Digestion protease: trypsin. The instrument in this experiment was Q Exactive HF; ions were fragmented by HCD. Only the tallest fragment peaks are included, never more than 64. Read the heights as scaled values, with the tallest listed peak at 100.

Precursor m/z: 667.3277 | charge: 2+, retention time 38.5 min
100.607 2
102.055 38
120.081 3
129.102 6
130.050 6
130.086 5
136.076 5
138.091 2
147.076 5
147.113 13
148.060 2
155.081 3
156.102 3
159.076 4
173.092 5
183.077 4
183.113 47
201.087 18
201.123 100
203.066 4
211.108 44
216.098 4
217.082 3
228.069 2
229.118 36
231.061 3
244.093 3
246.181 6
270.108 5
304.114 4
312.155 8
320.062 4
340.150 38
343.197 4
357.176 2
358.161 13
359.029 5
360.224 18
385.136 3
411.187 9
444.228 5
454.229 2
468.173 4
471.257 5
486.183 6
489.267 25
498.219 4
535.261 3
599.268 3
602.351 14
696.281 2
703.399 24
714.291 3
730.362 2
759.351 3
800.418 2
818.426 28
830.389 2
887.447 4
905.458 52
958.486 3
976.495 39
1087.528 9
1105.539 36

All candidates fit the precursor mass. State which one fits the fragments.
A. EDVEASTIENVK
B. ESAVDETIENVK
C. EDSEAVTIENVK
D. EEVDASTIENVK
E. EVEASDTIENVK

E. Matched b and y ions per candidate: 6 for A, 7 for B, 6 for C, 8 for D and 12 for E.

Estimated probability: 99%
Explained peaks: 102.055 = a1, 129.102 = y1-H2O, 130.086 = y1-NH3, 147.113 = y1, 159.076 = int(AS), 173.092 = int(EA-CO), 183.077 = int(EA-H2O), 201.087 = int(EA), 201.123 = a2, 203.066 = int(SD), 211.108 = b2-H2O, 216.098 = int(EN-CO), 217.082 = int(DT), 229.118 = b2, 244.093 = int(EN), 246.181 = y2, 304.114 = int(SDT), 340.150 = b3-H2O, 343.197 = y3-NH3, 357.176 = int(IEN), 358.161 = b3, 360.224 = y3, 411.187 = b4-H2O, 444.228 = y8-H2O++, 471.257 = y4-H2O, 489.267 = y4, 498.219 = b5-H2O, 602.351 = y5, 703.399 = y6, 714.291 = b7-H2O, 800.418 = y7-H2O, 818.426 = y7, 887.447 = y8-H2O, 905.458 = y8, 958.486 = y9-H2O, 976.495 = y9, 1087.528 = y10-H2O, 1105.539 = y10